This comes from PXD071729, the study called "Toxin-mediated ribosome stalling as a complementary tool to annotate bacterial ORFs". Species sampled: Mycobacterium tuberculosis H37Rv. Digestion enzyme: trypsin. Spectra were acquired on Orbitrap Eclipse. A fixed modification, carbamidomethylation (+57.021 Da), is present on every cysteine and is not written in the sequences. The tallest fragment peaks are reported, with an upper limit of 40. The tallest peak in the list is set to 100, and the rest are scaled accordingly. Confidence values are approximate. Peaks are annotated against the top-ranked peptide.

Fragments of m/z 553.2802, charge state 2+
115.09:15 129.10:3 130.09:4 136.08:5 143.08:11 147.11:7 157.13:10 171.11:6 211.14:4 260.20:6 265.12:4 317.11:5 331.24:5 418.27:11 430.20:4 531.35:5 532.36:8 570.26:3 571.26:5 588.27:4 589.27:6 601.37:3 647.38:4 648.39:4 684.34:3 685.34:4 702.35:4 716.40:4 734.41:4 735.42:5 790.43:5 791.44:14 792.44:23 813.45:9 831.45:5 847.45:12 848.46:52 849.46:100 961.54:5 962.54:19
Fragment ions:
y5	601.37
y6	716.40
y7	813.45
a2	265.12
imm(Y)	136.08
Proposed peptide: YEPDDVVIR, probability 90%
Modified residues: none; Calculated mass: 1104.5451 Da; Mass error: +0.6 ppm; Explained intensity: 6%; From protein: Thioesterase domain-containing protein (Rv1532c, O06178); Protein's organism: Mycobacterium tuberculosis; Neutral mass: 1104.546 Da
Apparently also in the isolation window: AALGGSDISAIK [z=2] - b2 143.08, y1 147.11, y2 260.20, y3 331.24, y4 418.27, y5 531.35, y8 790.43, y9 847.45